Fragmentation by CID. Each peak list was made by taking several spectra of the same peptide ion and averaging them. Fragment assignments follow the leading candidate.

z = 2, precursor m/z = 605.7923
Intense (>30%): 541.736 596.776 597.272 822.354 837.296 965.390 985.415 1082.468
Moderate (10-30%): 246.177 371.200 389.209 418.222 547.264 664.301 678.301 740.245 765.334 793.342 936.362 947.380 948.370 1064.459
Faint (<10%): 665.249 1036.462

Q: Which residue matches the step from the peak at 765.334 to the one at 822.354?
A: Taking the difference yields 57.020, in agreement with glycine (G), residue mass 57.021.

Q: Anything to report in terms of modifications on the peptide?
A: None.

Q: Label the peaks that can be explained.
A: 246.177 [y2]; 371.200 [b3-H2O]; 389.209 [b3]; 418.222 [y4]; 541.736 [y10++]; 547.264 [y5]; 596.776 [parent-H2O++]; 597.272 [parent-NH3++]; 664.301 [b6]; 665.249 [int PYGSME]; 678.301 [y6]; 765.334 [y7]; 793.342 [b7]; 822.354 [y8]; 947.380 [b9-H2O]; 948.370 [b9-NH3]; 965.390 [b9]; 985.415 [y9]; 1036.462 [a10]; 1064.459 [b10]; 1082.468 [y10]

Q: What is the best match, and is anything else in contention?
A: KPYGSMEGDVK 99%

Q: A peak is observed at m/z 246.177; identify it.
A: m/z 246.177: y2, the last 2 residues (VK), charge 1+.

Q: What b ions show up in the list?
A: b3, b6, b7, b9 and b10.

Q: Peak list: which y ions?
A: y2, y4, y5, y6, y7, y8, y9 and y10.